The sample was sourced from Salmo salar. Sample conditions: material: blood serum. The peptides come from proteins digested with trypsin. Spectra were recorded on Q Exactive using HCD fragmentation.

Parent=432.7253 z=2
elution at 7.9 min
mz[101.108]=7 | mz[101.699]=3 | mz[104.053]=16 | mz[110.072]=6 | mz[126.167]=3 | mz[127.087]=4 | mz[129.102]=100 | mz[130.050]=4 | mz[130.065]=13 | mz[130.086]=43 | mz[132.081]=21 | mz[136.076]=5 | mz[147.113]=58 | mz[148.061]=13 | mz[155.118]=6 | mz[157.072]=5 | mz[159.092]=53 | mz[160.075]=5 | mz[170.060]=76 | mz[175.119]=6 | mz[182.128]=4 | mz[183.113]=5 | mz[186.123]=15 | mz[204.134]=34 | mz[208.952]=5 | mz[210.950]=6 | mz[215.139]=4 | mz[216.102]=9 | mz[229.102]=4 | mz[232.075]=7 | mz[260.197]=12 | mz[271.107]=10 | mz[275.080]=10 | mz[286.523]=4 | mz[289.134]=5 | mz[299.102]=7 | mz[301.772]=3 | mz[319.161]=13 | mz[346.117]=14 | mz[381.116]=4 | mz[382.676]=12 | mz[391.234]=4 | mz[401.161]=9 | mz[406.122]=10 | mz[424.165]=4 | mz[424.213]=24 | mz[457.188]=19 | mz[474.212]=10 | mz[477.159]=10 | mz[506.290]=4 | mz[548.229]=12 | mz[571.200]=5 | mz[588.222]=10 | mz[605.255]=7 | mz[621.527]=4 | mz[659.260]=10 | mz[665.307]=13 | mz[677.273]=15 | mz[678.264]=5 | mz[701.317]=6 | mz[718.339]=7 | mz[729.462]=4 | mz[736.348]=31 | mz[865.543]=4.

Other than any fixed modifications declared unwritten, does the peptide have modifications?
Yes. On the peptide: carbamidomethylation on C3.

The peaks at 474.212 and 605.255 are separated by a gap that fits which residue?
Measured gap 131.043 versus residue mass 131.040: a match to methionine (M).

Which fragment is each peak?
- 147.113: y_1
- 260.197: y_2
- 391.234: y_3
- 665.307: y_5
- 736.348: y_6
- 474.212: b_4
- 605.255: b_5
- 718.339: b_6
- 129.102: y_1-H2O
- 130.086: y_1-NH3
- 182.128: b_2-H2O
- 183.113: b_2-NH3
- 457.188: b_4-NH3
- 588.222: b_5-NH3
- 701.317: b_6-NH3
- 101.108: a_1
- 424.213: precursor-NH3²⁺
- 346.117: internal-AC[Carbamidomethyl]N
- 406.122: internal-C[Carbamidomethyl]NM
- 477.159: internal-AC[Carbamidomethyl]NM
- 104.053: immonium M

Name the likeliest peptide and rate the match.
1. KAC[Carbamidomethyl]NMLK (prob. 98%)

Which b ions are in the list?
b4, b5 and b6.

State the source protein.
Complement C4 (LOC106612870, A0A1S3T028), residues 1700 to 1706; number of other genes with the same peptide: 1.